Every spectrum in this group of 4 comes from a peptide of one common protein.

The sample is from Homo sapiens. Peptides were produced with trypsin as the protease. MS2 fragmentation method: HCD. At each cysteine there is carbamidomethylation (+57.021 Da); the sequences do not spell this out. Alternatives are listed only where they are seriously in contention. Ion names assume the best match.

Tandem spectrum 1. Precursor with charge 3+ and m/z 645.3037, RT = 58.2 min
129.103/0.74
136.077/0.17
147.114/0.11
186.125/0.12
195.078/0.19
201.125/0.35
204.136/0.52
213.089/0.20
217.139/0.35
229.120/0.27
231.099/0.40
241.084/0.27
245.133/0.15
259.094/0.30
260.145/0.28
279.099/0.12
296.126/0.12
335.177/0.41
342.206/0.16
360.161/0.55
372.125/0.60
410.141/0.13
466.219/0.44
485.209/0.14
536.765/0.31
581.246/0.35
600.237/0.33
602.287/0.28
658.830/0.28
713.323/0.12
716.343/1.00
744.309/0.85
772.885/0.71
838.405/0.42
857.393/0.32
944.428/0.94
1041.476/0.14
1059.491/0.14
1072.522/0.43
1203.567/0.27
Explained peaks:
m/z 129.103: y1-H2O
m/z 136.077: Y immonium
m/z 147.114: y1
m/z 186.125: y2-H2O
m/z 201.125: internal-SI
m/z 204.136: y2
m/z 217.139: internal-ML-CO
m/z 229.120: internal-LD
m/z 231.099: a2
m/z 241.084: b2-H2O
m/z 245.133: internal-ML
m/z 259.094: b2
m/z 260.145: internal-MK
m/z 279.099: internal-YD
m/z 335.177: y3
m/z 342.206: internal-LDI
m/z 360.161: internal-MLD
m/z 372.125: b3-H2O
m/z 410.141: internal-YDM
m/z 466.219: y4
m/z 485.209: b4-H2O
m/z 536.765: y9^2+
m/z 581.246: y5
m/z 600.237: b5-H2O
m/z 602.287: y10^2+
m/z 658.830: y11^2+
m/z 713.323: b6-H2O
m/z 716.343: y12^2+
m/z 744.309: y6
m/z 772.885: y13^2+
m/z 838.405: y14^2+
m/z 857.393: y7
m/z 944.428: y8
m/z 1059.491: b9-H2O
m/z 1072.522: y9
m/z 1203.567: y10
Suggested sequence: EEMLDIMKSIYDMMGK 0.99

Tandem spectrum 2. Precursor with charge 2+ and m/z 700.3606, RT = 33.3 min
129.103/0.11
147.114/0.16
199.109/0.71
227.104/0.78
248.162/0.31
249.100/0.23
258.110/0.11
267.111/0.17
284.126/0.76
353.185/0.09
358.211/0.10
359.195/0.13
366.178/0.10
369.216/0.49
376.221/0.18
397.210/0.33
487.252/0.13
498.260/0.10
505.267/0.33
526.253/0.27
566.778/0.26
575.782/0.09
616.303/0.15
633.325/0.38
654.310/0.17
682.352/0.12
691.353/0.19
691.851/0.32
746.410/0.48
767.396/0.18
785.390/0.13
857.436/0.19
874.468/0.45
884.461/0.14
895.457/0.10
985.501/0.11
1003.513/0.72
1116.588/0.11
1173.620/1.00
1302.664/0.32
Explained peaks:
m/z 129.103: y1-H2O
m/z 147.114: y1
m/z 199.109: a2
m/z 227.104: b2
m/z 248.162: y2
m/z 258.110: internal-EQ
m/z 284.126: b3
m/z 358.211: y3-H2O
m/z 359.195: y3-NH3
m/z 369.216: a4
m/z 376.221: y3
m/z 397.210: b4
m/z 487.252: y4-H2O
m/z 498.260: a5
m/z 505.267: y4
m/z 526.253: b5
m/z 616.303: y5-NH3
m/z 633.325: y5
m/z 654.310: b6
m/z 691.353: p-H2O^2+
m/z 691.851: p-NH3^2+
m/z 746.410: y6
m/z 767.396: b7
m/z 857.436: y7-NH3
m/z 874.468: y7
m/z 895.457: b8
m/z 985.501: y8-H2O
m/z 1003.513: y8
m/z 1116.588: y9
m/z 1173.620: y10
m/z 1302.664: y11
Suggested sequence: PEGLEQLQEQTK 0.99

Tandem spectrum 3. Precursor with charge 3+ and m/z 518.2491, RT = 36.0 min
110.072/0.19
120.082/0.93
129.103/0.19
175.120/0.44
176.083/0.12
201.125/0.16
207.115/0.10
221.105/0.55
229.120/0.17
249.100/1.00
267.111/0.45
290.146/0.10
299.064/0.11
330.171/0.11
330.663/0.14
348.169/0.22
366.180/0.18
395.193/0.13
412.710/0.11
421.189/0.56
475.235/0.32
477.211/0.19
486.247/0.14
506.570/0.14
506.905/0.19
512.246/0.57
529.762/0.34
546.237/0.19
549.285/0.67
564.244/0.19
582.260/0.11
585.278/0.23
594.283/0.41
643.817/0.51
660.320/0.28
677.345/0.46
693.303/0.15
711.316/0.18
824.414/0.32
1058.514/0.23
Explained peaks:
m/z 110.072: H immonium
m/z 120.082: F immonium
m/z 175.120: y1
m/z 201.125: internal-VE-CO
m/z 229.120: internal-VE
m/z 249.100: b2-H2O
m/z 267.111: b2
m/z 290.146: y2
m/z 330.171: y5-H2O^2+
m/z 330.663: y5-NH3^2+
m/z 348.169: b3-H2O
m/z 366.180: b3
m/z 412.710: y6^2+
m/z 421.189: y3
m/z 475.235: y11^3+
m/z 477.211: b4-H2O
m/z 486.247: y7^2+
m/z 512.246: p-H2O^3+
m/z 529.762: y8^2+
m/z 549.285: y4
m/z 564.244: b5-H2O
m/z 582.260: b5
m/z 585.278: y9-H2O^2+
m/z 594.283: y9^2+
m/z 643.817: y10^2+
m/z 660.320: y5-NH3
m/z 677.345: y5
m/z 711.316: b6-H2O
m/z 824.414: y6
m/z 1058.514: y8
Suggested sequence: EHVESFFQKMDR 0.99

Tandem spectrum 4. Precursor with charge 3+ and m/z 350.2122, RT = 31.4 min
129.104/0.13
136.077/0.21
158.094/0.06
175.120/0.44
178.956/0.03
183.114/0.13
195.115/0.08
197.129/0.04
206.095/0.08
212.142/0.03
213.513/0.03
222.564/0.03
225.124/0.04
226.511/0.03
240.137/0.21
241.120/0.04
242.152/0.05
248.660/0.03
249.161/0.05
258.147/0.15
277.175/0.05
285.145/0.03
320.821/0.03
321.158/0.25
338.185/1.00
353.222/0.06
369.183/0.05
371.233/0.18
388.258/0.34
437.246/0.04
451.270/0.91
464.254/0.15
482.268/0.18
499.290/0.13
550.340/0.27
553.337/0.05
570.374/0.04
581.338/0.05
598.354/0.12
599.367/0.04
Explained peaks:
m/z 136.077: Y immonium
m/z 158.094: y1-NH3
m/z 175.120: y1
m/z 240.137: b2-H2O
m/z 241.120: b2-NH3
m/z 242.152: internal-LQ
m/z 258.147: b2
m/z 321.158: y2-NH3
m/z 338.185: y2
m/z 353.222: b3-H2O
m/z 371.233: b3
m/z 451.270: y3
m/z 482.268: b4-NH3
m/z 499.290: b4
m/z 550.340: y4
m/z 581.338: b5-NH3
m/z 598.354: b5
Suggested sequence: KELQVLYR 0.99

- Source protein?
  A-type potassium channel modulatory protein KCNIP2 (KCNIP2, Q9NS61).

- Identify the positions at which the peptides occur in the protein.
  PEGLEQLQEQTK (90-101), KELQVLYR (105-112), EEMLDIMKSIYDMMGK (199-214), EHVESFFQKMDR (227-238).

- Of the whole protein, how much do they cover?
  They cover 48 of 270 residues (18%).